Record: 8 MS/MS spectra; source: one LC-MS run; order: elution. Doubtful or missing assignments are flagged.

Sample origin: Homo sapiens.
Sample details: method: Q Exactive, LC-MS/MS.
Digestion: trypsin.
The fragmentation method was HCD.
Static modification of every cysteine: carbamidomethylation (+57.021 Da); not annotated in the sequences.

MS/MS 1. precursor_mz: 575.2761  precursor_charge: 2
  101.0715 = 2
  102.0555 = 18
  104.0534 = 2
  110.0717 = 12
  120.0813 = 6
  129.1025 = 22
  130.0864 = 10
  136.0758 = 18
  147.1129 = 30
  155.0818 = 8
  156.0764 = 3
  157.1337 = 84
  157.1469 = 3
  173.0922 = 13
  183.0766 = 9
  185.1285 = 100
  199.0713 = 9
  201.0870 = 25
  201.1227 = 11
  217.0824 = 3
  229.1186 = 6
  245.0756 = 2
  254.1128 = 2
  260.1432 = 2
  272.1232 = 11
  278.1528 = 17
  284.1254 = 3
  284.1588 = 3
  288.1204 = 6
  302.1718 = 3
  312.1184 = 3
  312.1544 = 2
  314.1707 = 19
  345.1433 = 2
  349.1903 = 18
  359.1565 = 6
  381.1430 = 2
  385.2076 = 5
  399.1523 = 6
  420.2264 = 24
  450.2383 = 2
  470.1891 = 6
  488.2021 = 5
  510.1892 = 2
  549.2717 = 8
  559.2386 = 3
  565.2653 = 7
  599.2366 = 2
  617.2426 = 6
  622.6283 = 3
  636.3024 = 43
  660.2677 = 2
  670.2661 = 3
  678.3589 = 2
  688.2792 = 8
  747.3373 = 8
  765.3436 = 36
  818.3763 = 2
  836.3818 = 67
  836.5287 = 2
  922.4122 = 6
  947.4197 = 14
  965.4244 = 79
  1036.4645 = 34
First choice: LAEAESEAAMK
ID confidence: firm
Explained peaks: {"102.0555": "immonium E", "104.0534": "immonium M", "129.1025": "y1-H2O", "130.0864": "y1-NH3", "147.1129": "y1", "157.1337": "a2", "173.0922": "internal AE-CO", "183.0766": "internal AE-H2O", "185.1285": "b2", "199.0713": "internal ES-H2O", "201.0870": "internal AE", "217.0824": "internal ES", "254.1128": "internal AEA-H2O", "260.1432": "y2-H2O", "272.1232": "internal AEA", "278.1528": "y2", "288.1204": "internal AES", "314.1707": "b3", "349.1903": "y3", "359.1565": "internal SEAA", "385.2076": "b4", "420.2264": "y4", "549.2717": "y5", "636.3024": "y6", "747.3373": "y7-H2O", "765.3436": "y7", "818.3763": "y8-H2O", "836.3818": "y8", "947.4197": "y9-H2O", "965.4244": "y9", "1036.4645": "y10"}

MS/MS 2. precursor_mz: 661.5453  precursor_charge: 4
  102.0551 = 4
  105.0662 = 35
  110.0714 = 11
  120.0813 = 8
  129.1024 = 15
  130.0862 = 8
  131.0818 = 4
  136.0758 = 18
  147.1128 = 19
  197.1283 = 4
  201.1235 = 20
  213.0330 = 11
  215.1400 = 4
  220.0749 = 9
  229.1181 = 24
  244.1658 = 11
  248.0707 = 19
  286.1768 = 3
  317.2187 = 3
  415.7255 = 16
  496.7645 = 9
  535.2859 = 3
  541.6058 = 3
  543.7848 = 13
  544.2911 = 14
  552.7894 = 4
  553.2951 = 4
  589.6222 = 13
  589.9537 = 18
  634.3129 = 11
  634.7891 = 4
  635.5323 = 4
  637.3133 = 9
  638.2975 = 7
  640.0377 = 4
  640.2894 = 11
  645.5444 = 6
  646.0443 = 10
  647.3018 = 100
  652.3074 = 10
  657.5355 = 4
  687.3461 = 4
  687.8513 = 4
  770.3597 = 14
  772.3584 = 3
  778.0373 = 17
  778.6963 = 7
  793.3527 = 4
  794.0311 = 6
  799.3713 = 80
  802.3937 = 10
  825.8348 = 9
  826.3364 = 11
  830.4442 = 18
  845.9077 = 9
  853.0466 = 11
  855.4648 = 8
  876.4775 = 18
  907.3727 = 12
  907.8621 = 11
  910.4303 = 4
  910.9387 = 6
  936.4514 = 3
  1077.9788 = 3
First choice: SCSDRAM[+15.9949]ESTESRHYPVFENPK
ID confidence: firm
Explained peaks: {"102.0551": "immonium E", "110.0714": "immonium H", "120.0813": "immonium F", "129.1024": "y1-H2O", "130.0862": "y1-NH3", "136.0758": "immonium Y", "147.1128": "y1", "220.0749": "a2", "244.1658": "y2", "248.0707": "b2", "415.7255": "y7^2+", "634.3129": "y5", "645.5444": "precursor-CH4SO^4+", "687.3461": "y11^2+", "687.8513": "y11^2+ M+1", "770.3597": "y19^3+", "799.3713": "y20^3+", "802.3937": "y13^2+", "825.8348": "b14^2+", "826.3364": "b14^2+ M+1", "830.4442": "y7", "845.9077": "y14^2+", "907.3727": "b15^2+", "910.4303": "y15^2+", "910.9387": "y15^2+ M+1"}

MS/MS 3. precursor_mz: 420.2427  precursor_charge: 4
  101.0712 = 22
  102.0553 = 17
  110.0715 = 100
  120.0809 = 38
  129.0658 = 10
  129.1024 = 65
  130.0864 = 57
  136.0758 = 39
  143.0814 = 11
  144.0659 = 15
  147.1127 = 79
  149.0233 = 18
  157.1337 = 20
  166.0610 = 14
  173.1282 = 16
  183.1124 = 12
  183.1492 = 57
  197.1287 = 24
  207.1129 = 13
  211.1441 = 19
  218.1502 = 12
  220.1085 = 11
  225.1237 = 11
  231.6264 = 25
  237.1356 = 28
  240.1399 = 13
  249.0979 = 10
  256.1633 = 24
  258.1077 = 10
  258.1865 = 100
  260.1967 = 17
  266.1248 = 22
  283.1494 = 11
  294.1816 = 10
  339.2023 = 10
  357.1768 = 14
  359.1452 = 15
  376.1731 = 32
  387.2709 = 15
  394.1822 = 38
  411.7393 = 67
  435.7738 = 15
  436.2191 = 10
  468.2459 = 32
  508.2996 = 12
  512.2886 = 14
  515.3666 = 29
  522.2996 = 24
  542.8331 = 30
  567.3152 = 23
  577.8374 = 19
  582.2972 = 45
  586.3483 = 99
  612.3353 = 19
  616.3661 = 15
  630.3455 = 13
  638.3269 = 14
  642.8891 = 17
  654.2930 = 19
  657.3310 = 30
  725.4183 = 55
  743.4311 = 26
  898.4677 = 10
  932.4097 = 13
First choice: HQQISGRLQDVRLK
ID confidence: firm
Explained peaks: {"101.0712": "immonium Q", "110.0715": "immonium H", "129.1024": "y1-H2O", "130.0864": "y1-NH3", "147.1127": "y1", "249.0979": "b2-NH3", "258.1865": "y4^2+", "260.1967": "y2", "266.1248": "b2", "357.1768": "internal LQD", "376.1731": "b3-H2O", "394.1822": "b3", "515.3666": "y4", "542.8331": "y9^2+", "577.8374": "y10-NH3^2+", "582.2972": "b10^2+", "586.3483": "y10^2+", "642.8891": "y11^2+"}

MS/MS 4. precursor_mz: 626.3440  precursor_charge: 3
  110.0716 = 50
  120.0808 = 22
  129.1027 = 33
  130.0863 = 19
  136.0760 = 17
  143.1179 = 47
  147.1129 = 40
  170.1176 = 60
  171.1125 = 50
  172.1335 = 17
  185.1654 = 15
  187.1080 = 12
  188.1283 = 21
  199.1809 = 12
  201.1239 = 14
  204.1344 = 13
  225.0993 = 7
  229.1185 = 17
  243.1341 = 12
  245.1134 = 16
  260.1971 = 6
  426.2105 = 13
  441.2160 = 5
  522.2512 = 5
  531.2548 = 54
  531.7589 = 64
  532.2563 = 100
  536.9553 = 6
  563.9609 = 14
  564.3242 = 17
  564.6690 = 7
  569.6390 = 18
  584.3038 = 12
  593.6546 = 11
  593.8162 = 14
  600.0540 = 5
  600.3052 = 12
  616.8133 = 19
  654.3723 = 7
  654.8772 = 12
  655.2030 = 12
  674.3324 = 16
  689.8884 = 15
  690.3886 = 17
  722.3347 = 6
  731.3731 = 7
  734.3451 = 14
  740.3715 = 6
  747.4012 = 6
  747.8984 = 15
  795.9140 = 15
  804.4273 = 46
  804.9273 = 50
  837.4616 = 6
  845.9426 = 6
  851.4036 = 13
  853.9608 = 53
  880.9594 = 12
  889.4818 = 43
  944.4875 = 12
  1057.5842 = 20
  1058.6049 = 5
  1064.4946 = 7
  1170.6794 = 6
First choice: VAVNDAHLLQYNHRVK
ID confidence: firm
Explained peaks: {"110.0716": "immonium H", "129.1027": "y1-H2O", "130.0863": "y1-NH3", "136.0760": "immonium Y", "143.1179": "a2", "147.1129": "y1", "171.1125": "b2", "569.6390": "y14^3+", "654.3723": "y10^2+", "689.8884": "y11^2+", "690.3886": "y11^2+ M+1", "747.4012": "y12^2+", "795.9140": "y13-NH3^2+", "804.4273": "y13^2+", "804.9273": "y13^2+ M+1", "853.9608": "y14^2+", "880.9594": "y15-NH3^2+", "889.4818": "y15^2+", "944.4875": "y7", "1057.5842": "y8", "1170.6794": "y9"}

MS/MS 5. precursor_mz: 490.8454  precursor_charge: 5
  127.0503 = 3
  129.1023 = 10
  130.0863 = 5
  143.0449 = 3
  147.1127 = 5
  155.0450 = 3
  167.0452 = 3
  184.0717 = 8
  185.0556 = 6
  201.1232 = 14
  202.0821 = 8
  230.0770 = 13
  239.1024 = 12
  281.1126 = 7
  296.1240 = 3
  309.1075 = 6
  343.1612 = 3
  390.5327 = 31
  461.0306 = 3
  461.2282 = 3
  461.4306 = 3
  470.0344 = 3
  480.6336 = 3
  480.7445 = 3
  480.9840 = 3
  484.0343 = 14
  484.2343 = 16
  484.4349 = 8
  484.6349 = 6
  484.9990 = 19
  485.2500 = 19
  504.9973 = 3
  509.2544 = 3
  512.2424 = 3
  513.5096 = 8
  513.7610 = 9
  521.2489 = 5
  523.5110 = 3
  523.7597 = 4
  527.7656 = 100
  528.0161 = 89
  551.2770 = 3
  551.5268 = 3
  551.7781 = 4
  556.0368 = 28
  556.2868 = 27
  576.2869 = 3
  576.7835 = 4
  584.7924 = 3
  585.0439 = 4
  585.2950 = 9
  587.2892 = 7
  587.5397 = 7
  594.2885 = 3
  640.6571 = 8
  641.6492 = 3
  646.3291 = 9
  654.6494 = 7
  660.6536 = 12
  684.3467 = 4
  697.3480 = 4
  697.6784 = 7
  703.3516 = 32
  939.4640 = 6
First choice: NDLGNPRGTLQDGTRRFTCSGK
ID confidence: good
Explained peaks: {"129.1023": "y1-H2O", "130.0863": "y1-NH3", "147.1127": "y1", "202.0821": "a2", "230.0770": "b2", "343.1612": "b3", "390.5327": "y10^3+", "509.2544": "y13^3+", "576.2869": "y10-H2O^2+", "576.7835": "y10-NH3^2+", "585.2950": "y10^2+", "646.3291": "y17^3+", "684.3467": "y18^3+", "703.3516": "y19^3+"}

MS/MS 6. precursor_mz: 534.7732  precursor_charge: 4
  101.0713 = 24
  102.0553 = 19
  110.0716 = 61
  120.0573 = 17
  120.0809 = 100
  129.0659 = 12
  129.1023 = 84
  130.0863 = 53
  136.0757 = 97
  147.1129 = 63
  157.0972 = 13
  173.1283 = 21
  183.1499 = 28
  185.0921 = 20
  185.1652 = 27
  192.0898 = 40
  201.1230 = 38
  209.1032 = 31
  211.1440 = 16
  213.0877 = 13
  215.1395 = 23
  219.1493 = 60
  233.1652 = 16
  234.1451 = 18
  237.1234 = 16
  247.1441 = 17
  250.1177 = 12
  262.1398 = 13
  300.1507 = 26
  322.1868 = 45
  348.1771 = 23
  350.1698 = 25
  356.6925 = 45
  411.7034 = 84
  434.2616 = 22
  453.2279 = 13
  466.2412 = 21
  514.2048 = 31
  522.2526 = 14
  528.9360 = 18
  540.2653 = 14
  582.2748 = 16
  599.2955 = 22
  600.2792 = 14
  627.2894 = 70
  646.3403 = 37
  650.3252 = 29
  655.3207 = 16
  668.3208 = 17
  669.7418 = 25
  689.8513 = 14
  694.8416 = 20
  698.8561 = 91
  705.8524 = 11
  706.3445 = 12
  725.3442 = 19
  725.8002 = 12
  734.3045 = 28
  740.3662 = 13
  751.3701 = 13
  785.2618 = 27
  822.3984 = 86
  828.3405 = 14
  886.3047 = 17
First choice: FNHN[+0.9840]LLPSETAHKPDLSSK
ID confidence: tentative
Other candidates: FN[+0.9840]HNLLPSETAHKPDLSSK (tentative)
Same sequence; the site is what is uncertain.
Explained peaks (top candidate): {"102.0553": "immonium E", "110.0716": "immonium H", "120.0809": "immonium F", "129.1023": "y1-H2O", "130.0863": "y1-NH3", "147.1129": "y1", "234.1451": "y2", "434.2616": "y4", "466.2412": "y13^3+", "514.2048": "b4", "599.2955": "a5", "627.2894": "b5", "646.3403": "y6", "650.3252": "y12^2+", "689.8513": "y13-H2O^2+", "698.8561": "y13^2+", "740.3662": "b6"}

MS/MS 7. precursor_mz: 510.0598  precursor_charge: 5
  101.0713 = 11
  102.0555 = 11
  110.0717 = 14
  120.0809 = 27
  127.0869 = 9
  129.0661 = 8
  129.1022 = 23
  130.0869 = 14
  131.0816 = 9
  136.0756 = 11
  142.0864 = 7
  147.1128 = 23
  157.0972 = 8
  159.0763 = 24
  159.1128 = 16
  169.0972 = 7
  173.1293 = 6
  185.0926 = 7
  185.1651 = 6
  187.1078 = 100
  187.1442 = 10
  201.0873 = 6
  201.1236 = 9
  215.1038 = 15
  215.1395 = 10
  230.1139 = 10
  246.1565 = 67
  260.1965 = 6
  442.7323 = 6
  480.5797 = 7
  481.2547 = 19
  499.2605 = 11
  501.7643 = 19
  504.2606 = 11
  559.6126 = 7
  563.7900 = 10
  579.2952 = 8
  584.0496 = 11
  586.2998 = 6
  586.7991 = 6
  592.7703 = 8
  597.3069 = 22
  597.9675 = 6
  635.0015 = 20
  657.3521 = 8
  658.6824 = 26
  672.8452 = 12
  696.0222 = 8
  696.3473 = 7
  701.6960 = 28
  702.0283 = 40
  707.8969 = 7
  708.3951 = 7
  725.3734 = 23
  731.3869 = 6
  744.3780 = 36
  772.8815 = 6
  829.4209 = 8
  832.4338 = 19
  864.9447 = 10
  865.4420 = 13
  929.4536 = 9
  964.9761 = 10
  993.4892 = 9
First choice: DVTGAEALLERHQEHRTEIDAR
ID confidence: firm
Explained peaks: {"101.0713": "immonium Q", "102.0555": "immonium E", "110.0717": "immonium H", "129.0661": "internal GA", "131.0816": "internal TG-CO", "159.0763": "internal TG", "173.1293": "internal VT-CO", "187.1078": "a2", "201.0873": "internal AE", "201.1236": "internal VT", "215.1038": "b2", "230.1139": "internal TGA", "246.1565": "y2", "499.2605": "y8^2+", "559.6126": "y13^3+", "563.7900": "y9^2+", "597.3069": "y14^3+", "635.0015": "y15^3+", "658.6824": "y16^3+", "696.3473": "y11^2+", "701.6960": "y17^3+", "702.0283": "y17^3+ M+1", "725.3734": "y18^3+", "744.3780": "y19^3+"}

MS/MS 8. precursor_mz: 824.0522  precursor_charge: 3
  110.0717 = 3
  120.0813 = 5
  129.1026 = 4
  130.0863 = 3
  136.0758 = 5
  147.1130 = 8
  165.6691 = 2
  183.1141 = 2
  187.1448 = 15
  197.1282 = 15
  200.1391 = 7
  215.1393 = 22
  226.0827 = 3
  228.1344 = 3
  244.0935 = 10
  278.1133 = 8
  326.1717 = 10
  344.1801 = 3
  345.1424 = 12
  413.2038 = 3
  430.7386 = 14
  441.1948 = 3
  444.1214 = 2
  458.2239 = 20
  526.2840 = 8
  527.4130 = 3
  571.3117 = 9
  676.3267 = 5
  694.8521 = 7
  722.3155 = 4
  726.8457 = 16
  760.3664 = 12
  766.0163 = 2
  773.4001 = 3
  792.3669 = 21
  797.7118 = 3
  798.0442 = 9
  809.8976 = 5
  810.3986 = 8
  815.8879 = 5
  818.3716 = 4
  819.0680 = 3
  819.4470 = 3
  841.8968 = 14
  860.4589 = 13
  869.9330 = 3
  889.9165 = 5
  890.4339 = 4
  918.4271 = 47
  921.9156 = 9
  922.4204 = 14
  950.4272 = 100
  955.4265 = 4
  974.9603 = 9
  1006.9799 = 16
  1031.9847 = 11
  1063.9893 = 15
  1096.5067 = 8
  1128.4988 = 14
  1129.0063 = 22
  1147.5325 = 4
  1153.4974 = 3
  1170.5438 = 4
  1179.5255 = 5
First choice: ITENIGCVMTGM[+15.9949]TADSRSQVQR
ID confidence: good
Explained peaks: {"187.1448": "a2", "197.1282": "b2-H2O", "200.1391": "internal NI-CO", "215.1393": "b2", "226.0827": "internal EN-H2O", "228.1344": "internal NI", "244.0935": "internal EN", "326.1717": "b3-H2O", "344.1801": "b3", "345.1424": "internal TEN", "430.7386": "y7^2+", "441.1948": "b4-NH3", "458.2239": "b4", "571.3117": "b5", "676.3267": "y12^2+", "726.8457": "y13^2+", "760.3664": "y14-CH4SO^2+", "792.3669": "y14^2+", "809.8976": "y15-CH4SO^2+", "810.3986": "y15-CH4SO^2+ M+1", "818.3716": "precursor-NH3^3+", "841.8968": "y15^2+", "860.4589": "y7", "889.9165": "y16-CH4SO^2+", "918.4271": "y17-CH4SO^2+", "921.9156": "y16^2+", "922.4204": "y16^2+ M+1", "950.4272": "y17^2+", "1006.9799": "y18^2+", "1031.9847": "y19-CH4SO^2+", "1063.9893": "y19^2+", "1096.5067": "y20-CH4SO^2+", "1128.4988": "y20^2+", "1129.0063": "y20^2+ M+1"}